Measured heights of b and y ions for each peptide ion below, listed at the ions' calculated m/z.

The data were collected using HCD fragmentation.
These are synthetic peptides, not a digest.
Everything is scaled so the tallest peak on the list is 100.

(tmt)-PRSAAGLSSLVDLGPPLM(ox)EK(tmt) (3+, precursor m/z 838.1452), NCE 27
376.276 ... 5 = y1
431.749 ... 3 = y5(2+)
480.275 ... 100 = y6(2+)
485.288 ... 2 = b8(2+)
505.318 ... 4 = y2
508.786 ... 29 = y7(2+)
528.804 ... 7 = b9(2+)
565.328 ... 7 = y8(2+)
585.346 ... 21 = b10(2+)
622.842 ... 2 = y9(2+)
634.880 ... 24 = b11(2+)
652.354 ... 4 = y3
672.376 ... 1 = y10(2+)
692.393 ... 69 = b12(2+)
748.935 ... 37 = b13(2+)
765.438 ... 2 = y4
777.446 ... 68 = b14(2+)
825.972 ... 6 = b15(2+)
862.491 ... 11 = y5
882.536 ... 1 = b7
931.041 ... 2 = b17(2+)
959.543 ... 27 = y6
1004.559 ... 1 = b18(2+)
1016.565 ... 19 = y7
1056.600 ... 1 = b9
1129.649 ... 4 = y8
1169.684 ... 3 = b10
1244.676 ... 5 = y9
1268.752 ... 3 = b11
1343.744 ... 1 = y10
1383.779 ... 5 = b12
1496.863 ... 5 = b13
1553.885 ... 9 = b14

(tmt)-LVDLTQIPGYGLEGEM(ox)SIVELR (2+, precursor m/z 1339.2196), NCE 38
175.119 ... 13 = y1
288.203 ... 24 = y2
343.254 ... 41 = b1
417.246 ... 4 = y3
442.323 ... 25 = b2
516.314 ... 4 = y4
557.350 ... 100 = b3
629.398 ... 5 = y5
670.434 ... 29 = b4
716.430 ... 6 = y6
771.481 ... 33 = b5
863.466 ... 1 = y7
899.540 ... 71 = b6
1012.624 ... 37 = b7
1049.530 ... 2 = y9
1166.698 ... 1 = b9
1329.762 ... 1 = b10
1665.815 ... 4 = y15

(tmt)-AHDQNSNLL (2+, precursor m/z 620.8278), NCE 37
132.102 ... 2 = y1
245.186 ... 12 = y2
301.207 ... 12 = b1
341.180 ... 68 = b4(2+)
398.201 ... 100 = b5(2+)
438.266 ... 33 = b2
441.717 ... 60 = b6(2+)
498.738 ... 48 = b7(2+)
553.293 ... 67 = b3
555.281 ... 16 = b8(2+)
681.352 ... 26 = b4
795.395 ... 14 = b5
882.427 ... 6 = b6
996.470 ... 13 = b7

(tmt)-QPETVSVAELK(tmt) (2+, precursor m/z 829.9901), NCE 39
358.229 ... 100 = b1
376.276 ... 41 = y1
455.282 ... 4 = b2
489.360 ... 29 = y2
584.324 ... 15 = b3
618.402 ... 17 = y3
685.372 ... 16 = b4
689.440 ... 28 = y4
784.440 ... 9 = b5
788.508 ... 7 = y5
871.472 ... 10 = b6
875.540 ... 21 = y6
970.541 ... 4 = b7
974.608 ... 6 = y7
1041.578 ... 5 = b8
1075.656 ... 6 = y8
1170.620 ... 3 = b9
1301.751 ... 16 = y10

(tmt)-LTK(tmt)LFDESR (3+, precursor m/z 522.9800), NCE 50
175.119 ... 79 = y1
262.151 ... 100 = y2
343.254 ... 31 = b1
391.194 ... 59 = y3
401.284 ... 31 = b3(2+)
444.302 ... 18 = b2
457.826 ... 10 = b4(2+)
506.221 ... 8 = y4
531.360 ... 2 = b5(2+)
588.873 ... 7 = b6(2+)
653.289 ... 8 = y5
766.373 ... 7 = y6

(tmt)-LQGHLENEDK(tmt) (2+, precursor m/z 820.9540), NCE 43
343.254 ... 78 = b1
376.276 ... 100 = y1
471.313 ... 66 = b2
491.303 ... 26 = y2
528.334 ... 48 = b3
620.345 ... 17 = y3
665.393 ... 72 = b4
734.388 ... 29 = y4
778.477 ... 21 = b5
863.431 ... 22 = y5
907.520 ... 17 = b6
976.515 ... 24 = y6
1021.563 ... 7 = b7
1170.595 ... 9 = y8
1265.632 ... 11 = b9

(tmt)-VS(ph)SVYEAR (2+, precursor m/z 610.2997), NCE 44
175.119 ... 79 = y1
246.156 ... 100 = y2
329.239 ... 24 = b1
375.199 ... 3 = y3
496.237 ... 3 = b2
538.262 ... 9 = y4
637.330 ... 7 = y5
682.337 ... 4 = b4
724.362 ... 9 = y6

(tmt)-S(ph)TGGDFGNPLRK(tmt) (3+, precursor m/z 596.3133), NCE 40
323.234 ... 2 = y3(2+)
371.760 ... 17 = y4(2+)
376.276 ... 48 = y1
397.169 ... 9 = b1
428.782 ... 3 = y5(2+)
457.293 ... 3 = y6(2+)
530.827 ... 100 = y7(2+)
532.377 ... 2 = y2
588.340 ... 2 = y8(2+)
616.851 ... 3 = y9(2+)
645.362 ... 12 = y10(2+)
695.886 ... 10 = y11(2+)
727.286 ... 11 = b5
742.514 ... 3 = y4
913.578 ... 2 = y6
1060.646 ... 2 = y7
1232.695 ... 1 = y9

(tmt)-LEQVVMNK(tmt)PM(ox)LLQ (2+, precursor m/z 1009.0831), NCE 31
147.076 ... 5 = y1
260.160 ... 3 = y2
343.254 ... 34 = b1
373.245 ... 2 = y3
472.297 ... 47 = b2
520.280 ... 2 = y4
600.355 ... 42 = b3
617.333 ... 22 = y5
699.424 ... 54 = b4
700.920 ... 93 = b8(2+)
749.447 ... 7 = b9(2+)
798.492 ... 47 = b5
822.965 ... 31 = b10(2+)
879.507 ... 60 = b11(2+)
929.533 ... 27 = b6
936.049 ... 100 = b12(2+)
974.591 ... 9 = y6
1043.576 ... 20 = b7
1088.634 ... 10 = y7
1219.674 ... 12 = y8
1318.742 ... 13 = y9
1400.834 ... 22 = b8
1417.811 ... 3 = y10
1545.869 ... 5 = y11

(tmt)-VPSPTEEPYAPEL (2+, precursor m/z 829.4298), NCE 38
132.102 ... 2 = y1
261.145 ... 5 = y2
329.239 ... 60 = b1
358.197 ... 100 = y3
426.291 ... 4 = b2
429.234 ... 8 = y4
513.323 ... 27 = b3
711.424 ... 13 = b5
840.466 ... 27 = b6
969.509 ... 62 = b7
1066.562 ... 5 = b8
1229.625 ... 16 = b9
1300.662 ... 13 = b10

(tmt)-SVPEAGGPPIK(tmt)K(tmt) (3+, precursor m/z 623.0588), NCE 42
317.202 ... 100 = b1
367.270 ... 4 = y2(2+)
376.276 ... 25 = y1
416.271 ... 70 = b2
472.339 ... 9 = y4(2+)
520.865 ... 28 = y5(2+)
549.376 ... 10 = y6(2+)
577.887 ... 10 = y7(2+)
613.405 ... 16 = y8(2+)
642.366 ... 16 = b4
677.927 ... 5 = y9(2+)
713.403 ... 4 = b5
726.453 ... 35 = y10(2+)
733.534 ... 8 = y2
746.450 ... 2 = b11(2+)
770.425 ... 5 = b6
775.987 ... 2 = y11(2+)
827.446 ... 16 = b7
846.618 ... 2 = y3
943.670 ... 12 = y4
1040.723 ... 5 = y5
1097.745 ... 2 = y6
1154.766 ... 4 = y7
1225.803 ... 2 = y8
1354.846 ... 1 = y9
1451.899 ... 1 = y10

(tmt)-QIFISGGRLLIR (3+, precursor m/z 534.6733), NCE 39
120.081 ... 66 = imm. F
175.119 ... 89 = y1
288.203 ... 8 = y2
358.229 ... 72 = b1
392.761 ... 3 = y7(2+)
401.287 ... 12 = y3
436.277 ... 5 = y8(2+)
471.313 ... 100 = b2
492.819 ... 6 = y9(2+)
514.371 ... 19 = y4
544.824 ... 25 = b8(2+)
566.353 ... 14 = y10(2+)
601.366 ... 13 = b9(2+)
618.381 ... 69 = b3
622.896 ... 21 = y11(2+)
657.908 ... 17 = b10(2+)
714.450 ... 16 = b11(2+)
731.465 ... 13 = b4
784.515 ... 3 = y7
818.497 ... 5 = b5
871.547 ... 9 = y8
932.540 ... 2 = b7
984.631 ... 5 = y9
1131.700 ... 8 = y10
1244.784 ... 7 = y11

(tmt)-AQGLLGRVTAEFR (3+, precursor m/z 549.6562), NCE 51
175.119 ... 82 = y1
301.207 ... 39 = b1
322.187 ... 90 = y2
429.266 ... 52 = b2
451.230 ... 5 = y3
463.293 ... 10 = b7(2+)
468.257 ... 4 = y8(2+)
486.287 ... 100 = b3
512.827 ... 2 = b8(2+)
522.267 ... 10 = y4
563.351 ... 5 = b9(2+)
581.341 ... 2 = y10(2+)
598.869 ... 1 = b10(2+)
599.371 ... 41 = b4
623.315 ... 15 = y5
712.456 ... 9 = b5
722.383 ... 10 = y6
769.477 ... 6 = b6